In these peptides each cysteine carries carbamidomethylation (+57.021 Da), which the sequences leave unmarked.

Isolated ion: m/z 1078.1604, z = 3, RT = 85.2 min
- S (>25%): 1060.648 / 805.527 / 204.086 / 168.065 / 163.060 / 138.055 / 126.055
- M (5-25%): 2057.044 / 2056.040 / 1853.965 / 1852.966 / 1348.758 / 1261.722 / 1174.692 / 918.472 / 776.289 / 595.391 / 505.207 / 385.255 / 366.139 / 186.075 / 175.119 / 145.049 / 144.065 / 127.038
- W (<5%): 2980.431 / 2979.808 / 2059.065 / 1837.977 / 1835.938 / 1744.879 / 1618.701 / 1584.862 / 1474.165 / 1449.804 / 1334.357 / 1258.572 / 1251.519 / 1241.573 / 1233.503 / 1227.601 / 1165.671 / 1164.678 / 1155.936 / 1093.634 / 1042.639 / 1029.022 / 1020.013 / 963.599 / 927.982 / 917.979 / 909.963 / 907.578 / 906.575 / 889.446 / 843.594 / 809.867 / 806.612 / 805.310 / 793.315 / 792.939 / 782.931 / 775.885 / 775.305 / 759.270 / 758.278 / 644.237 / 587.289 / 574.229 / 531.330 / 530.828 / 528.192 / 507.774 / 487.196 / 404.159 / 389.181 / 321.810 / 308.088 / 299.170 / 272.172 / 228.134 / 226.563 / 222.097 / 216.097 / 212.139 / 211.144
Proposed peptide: ASMNTSSNPGTPLPLPLR with an N-glycan of about 1379 Da, composition not settled, taking the precursor as the M+1 isotope peak
Reliability: 90%
Annotated peaks:
138.055 HexNAc fragment
144.065 HexNAc fragment
168.065 HexNAc-2H2O
175.119 y1
186.075 HexNAc-H2O
204.086 HexNAc
211.144 internal PL
216.097 internal NT
366.139 HexHexNAc
385.255 y3
404.159 b4
487.196 b5-18
505.207 b5
528.192 Hex2HexNAc
530.828 y10^2
574.229 b6-18
595.391 y5
775.305 b8-18
776.289 b8-17
793.315 b8
805.527 y7
906.575 y8
963.599 y9
1042.639 y10-18
1060.648 y10
1174.692 y11
1258.572 b13
1261.722 y12
1348.758 y13
1449.804 y14
1852.966 Y0
1853.965 Y0+i
2056.040 Y1
2057.044 Y1+i

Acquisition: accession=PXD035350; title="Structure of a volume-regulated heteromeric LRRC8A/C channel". Species listed for the study: Homo sapiens and Mus musculus. Enzyme: trypsin. Instrument = Orbitrap Exploris 480.